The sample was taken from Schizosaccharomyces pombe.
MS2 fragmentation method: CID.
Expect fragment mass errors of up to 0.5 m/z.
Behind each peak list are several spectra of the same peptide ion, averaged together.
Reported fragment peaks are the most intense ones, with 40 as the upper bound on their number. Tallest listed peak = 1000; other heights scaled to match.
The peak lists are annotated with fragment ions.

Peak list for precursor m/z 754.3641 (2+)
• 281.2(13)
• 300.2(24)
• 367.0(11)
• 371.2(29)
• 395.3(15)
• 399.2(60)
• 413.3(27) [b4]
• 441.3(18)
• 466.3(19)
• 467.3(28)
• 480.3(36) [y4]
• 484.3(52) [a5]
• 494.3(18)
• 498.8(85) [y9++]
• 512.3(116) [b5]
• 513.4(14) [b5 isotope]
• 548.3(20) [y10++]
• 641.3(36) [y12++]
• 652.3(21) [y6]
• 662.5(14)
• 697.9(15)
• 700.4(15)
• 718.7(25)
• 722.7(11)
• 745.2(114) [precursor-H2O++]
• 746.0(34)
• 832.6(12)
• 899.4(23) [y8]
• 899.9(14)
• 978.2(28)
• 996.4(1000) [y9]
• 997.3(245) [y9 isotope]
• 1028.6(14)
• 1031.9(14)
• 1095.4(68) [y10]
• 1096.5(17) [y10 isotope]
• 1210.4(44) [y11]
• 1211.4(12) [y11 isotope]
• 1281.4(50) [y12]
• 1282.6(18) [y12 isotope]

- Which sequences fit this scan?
  ILADVPC(cam)SGDGTFR
Certainty: 99%

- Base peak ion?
  The signal at m/z 996.4 corresponds to y9, namely the last 9 residues (PCSGDGTFR), charge 1+.

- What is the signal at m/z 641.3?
  The identity of the m/z 641.3 peak is y12++: the last 12 residues (ADVPCSGDGTFR), charge 2+.

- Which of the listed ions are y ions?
  y4, y6, y8, y9, y10, y11 and y12.

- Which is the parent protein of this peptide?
  Multisite-specific tRNA:(cytosine-C(5))-methyltransferase trm4a (trm4a, Q9HGQ2), residues 253 to 266; number of other genes with the same peptide: 1.